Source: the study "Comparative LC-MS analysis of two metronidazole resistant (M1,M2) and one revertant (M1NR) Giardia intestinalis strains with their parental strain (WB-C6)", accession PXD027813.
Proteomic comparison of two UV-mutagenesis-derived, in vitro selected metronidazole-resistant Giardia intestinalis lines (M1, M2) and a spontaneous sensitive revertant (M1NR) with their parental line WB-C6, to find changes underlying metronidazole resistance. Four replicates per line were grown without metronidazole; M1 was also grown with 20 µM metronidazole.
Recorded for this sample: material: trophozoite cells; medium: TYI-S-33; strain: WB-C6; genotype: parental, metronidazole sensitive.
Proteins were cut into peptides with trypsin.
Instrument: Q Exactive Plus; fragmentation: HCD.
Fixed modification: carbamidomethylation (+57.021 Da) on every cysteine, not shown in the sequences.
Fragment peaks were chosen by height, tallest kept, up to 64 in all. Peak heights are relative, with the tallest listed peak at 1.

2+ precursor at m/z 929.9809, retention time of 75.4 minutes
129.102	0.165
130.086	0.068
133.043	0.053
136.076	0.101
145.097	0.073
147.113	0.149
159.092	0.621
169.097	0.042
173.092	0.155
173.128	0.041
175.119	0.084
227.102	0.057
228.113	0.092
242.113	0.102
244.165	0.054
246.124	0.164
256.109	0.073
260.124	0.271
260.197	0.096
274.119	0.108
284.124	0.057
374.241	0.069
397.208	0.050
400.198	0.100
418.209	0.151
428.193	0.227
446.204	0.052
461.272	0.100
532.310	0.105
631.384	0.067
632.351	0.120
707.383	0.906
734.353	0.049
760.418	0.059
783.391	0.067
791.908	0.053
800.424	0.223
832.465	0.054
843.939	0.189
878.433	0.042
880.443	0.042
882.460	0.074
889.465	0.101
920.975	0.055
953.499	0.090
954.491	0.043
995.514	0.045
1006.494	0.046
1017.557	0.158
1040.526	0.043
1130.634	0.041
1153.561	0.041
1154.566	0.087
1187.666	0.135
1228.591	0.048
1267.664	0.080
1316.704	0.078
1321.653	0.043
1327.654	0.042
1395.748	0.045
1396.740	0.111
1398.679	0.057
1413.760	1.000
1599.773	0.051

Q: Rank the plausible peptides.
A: TASWPEGLKEEVASNLK, 99%

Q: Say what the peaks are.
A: [(129.102, "y1-18"), (130.086, "y1-17"), (145.097, "a2"), (147.113, "y1"), (159.092, "immonium W"), (173.092, "b2"), (227.102, "int PE"), (242.113, "b3-18"), (246.124, "int SW-28"), (256.109, "int SW-18"), (260.124, "b3"), (260.197, "y2"), (274.119, "int SW"), (284.124, "int PEG"), (374.241, "y3"), (397.208, "int PEGL"), (418.209, "a4"), (428.193, "b4-18"), (446.204, "b4"), (461.272, "y4"), (532.310, "y5"), (631.384, "y6"), (707.383, "y13^2"), (734.353, "b14-18^2"), (760.418, "y7"), (791.908, "y14-17^2"), (800.424, "y14^2"), (843.939, "y15^2"), (889.465, "y8"), (920.975, "parent-18^2"), (1017.557, "y9"), (1130.634, "y10"), (1187.666, "y11"), (1228.591, "b11"), (1316.704, "y12"), (1327.654, "b12"), (1395.748, "y13-18"), (1396.740, "y13-17"), (1398.679, "b13"), (1413.760, "y13"), (1599.773, "b15")]

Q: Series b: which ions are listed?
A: b2, b3, b4, b11, b12, b13 and b15.